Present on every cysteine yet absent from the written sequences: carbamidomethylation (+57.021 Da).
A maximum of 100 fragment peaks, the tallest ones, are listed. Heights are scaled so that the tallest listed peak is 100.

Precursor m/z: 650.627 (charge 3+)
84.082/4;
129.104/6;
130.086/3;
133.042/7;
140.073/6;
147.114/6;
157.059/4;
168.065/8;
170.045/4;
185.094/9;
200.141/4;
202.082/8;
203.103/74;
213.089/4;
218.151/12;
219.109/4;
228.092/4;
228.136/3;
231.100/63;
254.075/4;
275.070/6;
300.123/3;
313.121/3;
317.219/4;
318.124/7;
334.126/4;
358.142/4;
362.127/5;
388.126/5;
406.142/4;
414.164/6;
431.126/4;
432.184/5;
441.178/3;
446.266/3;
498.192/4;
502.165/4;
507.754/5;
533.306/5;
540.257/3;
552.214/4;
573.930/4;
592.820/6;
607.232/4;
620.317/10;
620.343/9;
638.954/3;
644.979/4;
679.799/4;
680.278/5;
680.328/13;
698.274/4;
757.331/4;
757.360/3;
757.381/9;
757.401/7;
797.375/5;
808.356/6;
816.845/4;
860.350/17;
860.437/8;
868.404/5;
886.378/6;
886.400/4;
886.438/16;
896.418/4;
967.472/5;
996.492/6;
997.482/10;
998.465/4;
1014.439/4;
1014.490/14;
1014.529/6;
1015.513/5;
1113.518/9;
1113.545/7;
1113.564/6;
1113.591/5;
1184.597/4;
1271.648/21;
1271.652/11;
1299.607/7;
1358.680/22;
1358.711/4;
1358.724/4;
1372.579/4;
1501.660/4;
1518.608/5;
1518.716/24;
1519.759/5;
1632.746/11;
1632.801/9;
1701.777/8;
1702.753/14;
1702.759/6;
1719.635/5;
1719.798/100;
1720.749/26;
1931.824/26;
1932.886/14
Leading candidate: TESNCSSAVQEHSSEVAK
Chance of being right: 99%
Alternative assignments: n/a
Molecular formula: C76H124N24O34S; Theoretical neutral mass: 1948.8432 Da; Intensity explained: 63%; Backbone bonds with an ion: 16 of 17; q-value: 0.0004; Protein's organism: Xenopus laevis
Explained peaks:
* 84.08 = imm. K-NH3
* 129.10 = y1-H2O
* 130.09 = y1-NH3
* 133.04 = imm. C(cam)
* 147.11 = y1
* 200.14 = y2-H2O
* 202.08 = int SN
* 203.10 = a2
* 213.09 = b2-H2O
* 218.15 = y2
* 228.14 = int VQ
* 231.10 = b2
* 300.12 = b3-H2O
* 317.22 = y3
* 318.12 = b3
* 406.14 = int CSSA
* 414.16 = b4-H2O
* 432.18 = b4
* 441.18 = int EHSS
* 446.27 = y4
* 507.75 = y9^2
* 533.31 = y5
* 573.93 = y16^3
* 592.82 = y11^2
* 620.32 = y6
* 757.38 = y7
* 808.36 = y15-NH3^2
* 816.85 = y15^2
* 860.35 = y16^2
* 868.40 = y8-H2O
* 886.44 = y8
* 996.49 = y9-H2O
* 997.48 = y9-NH3
* 1014.49 = y9
* 1113.55 = y10
* 1184.60 = y11
* 1271.65 = y12
* 1358.68 = y13
* 1501.66 = y14-NH3
* 1518.72 = y14
* 1632.75 = y15
* 1701.78 = y16-H2O
* 1702.75 = y16-NH3
* 1702.76 = y16-H2O isotope
* 1719.80 = y16

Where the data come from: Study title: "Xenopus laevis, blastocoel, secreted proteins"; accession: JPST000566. Sampled organism(s): Xenopus laevis. The proteins had been digested by trypsin.